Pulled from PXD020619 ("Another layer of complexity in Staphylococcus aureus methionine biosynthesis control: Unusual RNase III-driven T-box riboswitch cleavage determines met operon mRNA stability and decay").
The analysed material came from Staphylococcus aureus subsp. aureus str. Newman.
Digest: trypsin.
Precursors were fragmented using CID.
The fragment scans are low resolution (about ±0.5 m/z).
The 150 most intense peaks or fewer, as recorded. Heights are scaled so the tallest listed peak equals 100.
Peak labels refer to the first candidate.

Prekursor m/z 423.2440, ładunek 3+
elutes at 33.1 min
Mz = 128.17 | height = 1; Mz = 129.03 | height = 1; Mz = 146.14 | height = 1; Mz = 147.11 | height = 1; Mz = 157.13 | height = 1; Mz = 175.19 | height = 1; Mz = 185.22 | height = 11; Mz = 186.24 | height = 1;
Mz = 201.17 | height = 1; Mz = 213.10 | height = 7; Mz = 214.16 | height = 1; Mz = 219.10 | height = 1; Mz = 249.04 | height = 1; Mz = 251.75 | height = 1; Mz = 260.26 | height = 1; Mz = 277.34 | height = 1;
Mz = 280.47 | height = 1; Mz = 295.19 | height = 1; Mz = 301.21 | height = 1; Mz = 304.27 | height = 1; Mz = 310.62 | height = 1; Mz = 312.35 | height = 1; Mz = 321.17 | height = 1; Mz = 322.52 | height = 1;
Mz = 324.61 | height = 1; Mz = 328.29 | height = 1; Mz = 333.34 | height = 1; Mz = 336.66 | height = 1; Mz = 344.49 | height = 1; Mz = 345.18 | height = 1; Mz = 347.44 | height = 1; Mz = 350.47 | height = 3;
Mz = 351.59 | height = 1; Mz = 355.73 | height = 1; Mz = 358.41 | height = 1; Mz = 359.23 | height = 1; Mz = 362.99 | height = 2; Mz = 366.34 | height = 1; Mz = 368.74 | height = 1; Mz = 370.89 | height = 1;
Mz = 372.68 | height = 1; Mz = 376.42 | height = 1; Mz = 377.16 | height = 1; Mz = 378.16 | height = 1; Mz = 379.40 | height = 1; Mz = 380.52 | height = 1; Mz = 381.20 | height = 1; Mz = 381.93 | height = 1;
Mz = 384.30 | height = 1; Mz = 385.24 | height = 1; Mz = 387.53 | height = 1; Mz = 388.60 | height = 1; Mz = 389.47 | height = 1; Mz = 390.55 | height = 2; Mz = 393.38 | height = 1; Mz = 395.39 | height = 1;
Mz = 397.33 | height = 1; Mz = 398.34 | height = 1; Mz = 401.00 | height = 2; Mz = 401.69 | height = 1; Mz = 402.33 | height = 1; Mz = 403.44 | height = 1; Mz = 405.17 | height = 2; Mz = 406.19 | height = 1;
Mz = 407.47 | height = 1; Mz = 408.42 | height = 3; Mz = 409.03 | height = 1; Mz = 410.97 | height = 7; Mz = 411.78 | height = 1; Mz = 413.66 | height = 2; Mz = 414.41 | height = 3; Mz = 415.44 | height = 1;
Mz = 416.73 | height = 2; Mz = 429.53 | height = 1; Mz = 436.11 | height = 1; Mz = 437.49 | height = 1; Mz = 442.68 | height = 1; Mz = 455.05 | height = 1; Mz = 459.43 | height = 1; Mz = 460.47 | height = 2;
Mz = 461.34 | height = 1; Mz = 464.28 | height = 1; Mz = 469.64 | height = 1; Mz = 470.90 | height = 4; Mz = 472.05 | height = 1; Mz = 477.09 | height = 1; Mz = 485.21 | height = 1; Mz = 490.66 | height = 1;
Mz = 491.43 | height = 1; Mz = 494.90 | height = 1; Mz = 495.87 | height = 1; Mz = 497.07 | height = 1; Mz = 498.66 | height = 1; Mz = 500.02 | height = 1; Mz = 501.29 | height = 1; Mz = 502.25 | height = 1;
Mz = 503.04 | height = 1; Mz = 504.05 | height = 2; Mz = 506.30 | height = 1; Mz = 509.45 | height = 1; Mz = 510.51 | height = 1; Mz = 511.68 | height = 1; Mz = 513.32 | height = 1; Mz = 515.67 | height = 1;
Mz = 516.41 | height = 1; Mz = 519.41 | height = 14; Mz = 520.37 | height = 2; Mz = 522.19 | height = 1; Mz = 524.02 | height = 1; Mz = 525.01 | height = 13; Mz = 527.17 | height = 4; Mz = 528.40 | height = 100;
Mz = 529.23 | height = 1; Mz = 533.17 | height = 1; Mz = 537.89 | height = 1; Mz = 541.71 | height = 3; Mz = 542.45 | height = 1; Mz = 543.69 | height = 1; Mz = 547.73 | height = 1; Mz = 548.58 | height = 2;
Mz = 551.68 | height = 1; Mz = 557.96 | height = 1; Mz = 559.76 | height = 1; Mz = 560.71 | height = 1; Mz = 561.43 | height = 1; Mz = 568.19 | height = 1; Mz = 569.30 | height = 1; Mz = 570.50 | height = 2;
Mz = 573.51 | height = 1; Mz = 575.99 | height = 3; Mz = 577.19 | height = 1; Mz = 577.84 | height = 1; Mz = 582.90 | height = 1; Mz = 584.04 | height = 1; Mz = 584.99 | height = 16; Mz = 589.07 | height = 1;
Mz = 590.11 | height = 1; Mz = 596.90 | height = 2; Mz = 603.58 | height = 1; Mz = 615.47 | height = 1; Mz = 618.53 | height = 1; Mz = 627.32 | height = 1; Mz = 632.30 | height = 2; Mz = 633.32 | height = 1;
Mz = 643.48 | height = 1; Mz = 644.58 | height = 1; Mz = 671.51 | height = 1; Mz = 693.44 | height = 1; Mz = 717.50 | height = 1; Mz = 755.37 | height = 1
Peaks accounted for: 528.40 y5+ or y9++, 584.99 y10++, 519.41 y9-H2O++, 185.22 a2+, 213.10 b2+, 470.90 y8++, 575.99 y10-H2O++
Candidate sequences:
1) VIDFQHVKPGK (0.85)
Modifications: none | Error: +1.4 ppm | Explained intensity: 53% | Cleavages seen: 3 of 10 | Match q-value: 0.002 | Protein match: Elongation factor P (efp, A6QH73) | Location: 22-32 | Species: Staphylococcus aureus | Neutral mass: 1266.710 Da | Order not shown by the fragments: F4-K11